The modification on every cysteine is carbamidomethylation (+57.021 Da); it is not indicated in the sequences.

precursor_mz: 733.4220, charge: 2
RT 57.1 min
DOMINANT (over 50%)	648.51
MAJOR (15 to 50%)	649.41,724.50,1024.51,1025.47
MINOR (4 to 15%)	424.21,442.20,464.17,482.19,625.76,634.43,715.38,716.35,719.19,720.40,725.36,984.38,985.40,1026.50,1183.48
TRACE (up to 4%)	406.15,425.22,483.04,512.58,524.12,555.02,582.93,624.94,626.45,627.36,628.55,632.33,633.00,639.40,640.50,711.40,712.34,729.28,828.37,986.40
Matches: {"SPVGTPVVPSLSLGR": 0.90}
Mods: none; Elemental formula: C65H112N18O20; Monoisotopic mass: 1464.8300 Da; Error: -0.4 ppm; Neutral mass: 1464.829 Da; Order not fixed by the main ion series: S1-T5, P6-V7, S10-R15
What each peak is:
  1024.51 y_10
  724.50 p-H2O++
  1025.47 y_10 isotope
  424.21 b_5-H2O
  442.20 b_5
  712.34 y_7-NH3
  729.28 y_7
  632.33 y_6
  828.37 y_8
  711.40 y_7-H2O
  425.22 b_5-H2O isotope

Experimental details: Cleaved with trypsin. Fragmentation technique: CID. Fragment masses are of low resolution, good to about 0.5 m/z.